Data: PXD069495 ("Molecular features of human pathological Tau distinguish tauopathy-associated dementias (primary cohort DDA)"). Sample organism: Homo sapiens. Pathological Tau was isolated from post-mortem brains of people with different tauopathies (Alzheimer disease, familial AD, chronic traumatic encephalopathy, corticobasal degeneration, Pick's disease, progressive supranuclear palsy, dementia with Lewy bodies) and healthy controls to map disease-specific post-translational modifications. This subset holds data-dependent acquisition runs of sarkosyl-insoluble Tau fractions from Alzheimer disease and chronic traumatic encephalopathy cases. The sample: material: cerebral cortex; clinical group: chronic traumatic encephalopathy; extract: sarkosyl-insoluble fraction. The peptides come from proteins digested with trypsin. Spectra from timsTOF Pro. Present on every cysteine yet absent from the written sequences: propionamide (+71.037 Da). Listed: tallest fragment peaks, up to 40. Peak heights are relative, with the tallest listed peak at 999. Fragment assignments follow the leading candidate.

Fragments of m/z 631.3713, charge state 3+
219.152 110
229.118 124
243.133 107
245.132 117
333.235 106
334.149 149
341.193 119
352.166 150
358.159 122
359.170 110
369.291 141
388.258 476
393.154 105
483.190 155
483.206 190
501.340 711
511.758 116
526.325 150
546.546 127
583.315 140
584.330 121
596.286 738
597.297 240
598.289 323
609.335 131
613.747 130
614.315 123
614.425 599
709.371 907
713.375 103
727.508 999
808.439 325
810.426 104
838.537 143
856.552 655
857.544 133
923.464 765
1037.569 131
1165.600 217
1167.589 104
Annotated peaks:
| m/z | ion |
|---|---|
| 388.258 | y_4 |
| 501.340 | y_5 |
| 614.425 | y_6 |
| 727.508 | y_7 |
| 856.552 | y_8 |
| 352.166 | b_3 |
| 483.206 | b_4 |
| 596.286 | b_5 |
| 709.371 | b_6 |
| 808.439 | b_7 |
| 923.464 | b_8 |
| 1165.600 | b_10 |
| 838.537 | y_8-H2O |
| 334.149 | b_3-H2O |
| 229.118 | internal DL |
| 243.133 | internal LE |
| 245.132 | internal ML |
| 358.159 | internal DLE |
Rank 1: DVHMLLVDLELLLGIAK
Estimated confidence: 99%
Modifications: none | Molecular formula: C87H150N20O24S | Backbone bonds with an ion: 11 of 16 | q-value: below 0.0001 | From protein: Alpha-mannosidase 2C1 (MAN2C1, Q9NTJ4) | Organism: Homo sapiens | Neutral mass: 1891.092 Da | Order not shown by the fragments: D1-H3, G14-K17